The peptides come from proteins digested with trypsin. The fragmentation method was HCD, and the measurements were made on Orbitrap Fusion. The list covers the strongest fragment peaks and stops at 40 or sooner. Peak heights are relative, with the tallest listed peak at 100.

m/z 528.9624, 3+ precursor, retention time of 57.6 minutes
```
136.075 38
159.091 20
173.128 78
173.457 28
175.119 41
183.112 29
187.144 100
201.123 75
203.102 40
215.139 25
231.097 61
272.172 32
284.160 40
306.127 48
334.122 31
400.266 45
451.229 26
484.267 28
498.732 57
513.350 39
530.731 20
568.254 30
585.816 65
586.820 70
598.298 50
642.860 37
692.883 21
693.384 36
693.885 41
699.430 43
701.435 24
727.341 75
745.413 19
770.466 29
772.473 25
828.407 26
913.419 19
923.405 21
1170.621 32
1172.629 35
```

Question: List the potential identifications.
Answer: VTTIGDDIAWIKPR
P(correct): 99%

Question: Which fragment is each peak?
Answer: 159.091 Imm-W | 173.128 a2 | 175.119 y1 | 183.112 b2-H2O | 201.123 b2 | 272.172 y2 | 284.160 b3-H2O | 400.266 y3 | 513.350 y4 | 585.816 y10²⁺ | 692.883 y12²⁺ | 699.430 y5 | 770.466 y6 | 1170.621 y10